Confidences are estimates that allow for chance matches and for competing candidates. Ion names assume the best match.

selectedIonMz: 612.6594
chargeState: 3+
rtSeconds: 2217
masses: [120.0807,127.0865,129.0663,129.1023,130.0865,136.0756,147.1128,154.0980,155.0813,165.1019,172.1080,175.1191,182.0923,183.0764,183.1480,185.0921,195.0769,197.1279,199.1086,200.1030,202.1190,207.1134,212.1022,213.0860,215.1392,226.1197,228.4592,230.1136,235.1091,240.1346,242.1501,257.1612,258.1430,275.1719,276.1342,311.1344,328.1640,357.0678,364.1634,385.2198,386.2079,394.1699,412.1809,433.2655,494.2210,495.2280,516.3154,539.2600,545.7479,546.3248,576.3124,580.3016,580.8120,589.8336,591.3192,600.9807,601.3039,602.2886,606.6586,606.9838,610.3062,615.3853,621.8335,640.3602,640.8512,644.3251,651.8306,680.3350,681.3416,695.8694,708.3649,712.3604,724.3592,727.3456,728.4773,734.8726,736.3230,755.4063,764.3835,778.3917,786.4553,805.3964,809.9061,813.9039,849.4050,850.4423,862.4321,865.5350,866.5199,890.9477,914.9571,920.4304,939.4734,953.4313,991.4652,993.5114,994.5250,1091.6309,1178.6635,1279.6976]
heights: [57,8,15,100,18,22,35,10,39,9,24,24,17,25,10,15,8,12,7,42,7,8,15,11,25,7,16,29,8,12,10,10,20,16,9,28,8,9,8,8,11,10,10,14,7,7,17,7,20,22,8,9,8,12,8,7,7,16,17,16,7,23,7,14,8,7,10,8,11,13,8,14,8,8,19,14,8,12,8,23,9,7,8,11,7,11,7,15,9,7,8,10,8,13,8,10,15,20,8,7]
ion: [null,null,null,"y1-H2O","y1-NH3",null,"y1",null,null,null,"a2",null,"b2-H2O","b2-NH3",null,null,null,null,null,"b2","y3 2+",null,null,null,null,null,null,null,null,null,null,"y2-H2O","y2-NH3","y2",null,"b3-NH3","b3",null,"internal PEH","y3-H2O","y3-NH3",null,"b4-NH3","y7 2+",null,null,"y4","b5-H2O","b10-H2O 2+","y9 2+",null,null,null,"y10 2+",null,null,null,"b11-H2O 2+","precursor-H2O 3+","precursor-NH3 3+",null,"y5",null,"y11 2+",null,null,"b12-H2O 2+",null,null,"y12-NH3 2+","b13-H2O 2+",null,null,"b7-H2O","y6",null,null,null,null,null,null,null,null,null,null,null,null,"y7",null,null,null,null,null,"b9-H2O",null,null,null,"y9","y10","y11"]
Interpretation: QAQTQTSPEHLVLQQK
Confidence in the match: near certain, 99%
Modified residues: none
Chemical formula: C78H130N24O27
Calculated monoisotopic mass: 1834.9537 Da
Error: +1.4 ppm
Cleavages seen: 12 of 15
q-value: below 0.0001
Source protein: Cip1-interacting zinc finger protein (CIZ1, Q9ULV3)
Taxon: Homo sapiens
Precursor neutral mass: 1834.956 Da
Residues whose order the peaks leave open: Q1-A2, T4-Q5, P8-E9

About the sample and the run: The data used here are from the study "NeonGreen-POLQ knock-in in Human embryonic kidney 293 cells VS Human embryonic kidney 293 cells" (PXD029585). The material is from Homo sapiens. The sample: strain: HEK-293T; material: nuclear extract; extract: mNeonGreen-Trap immunoprecipitation. Proteolytic enzyme: trypsin. Instrument: Orbitrap Exploris 480 (fragmentation by HCD).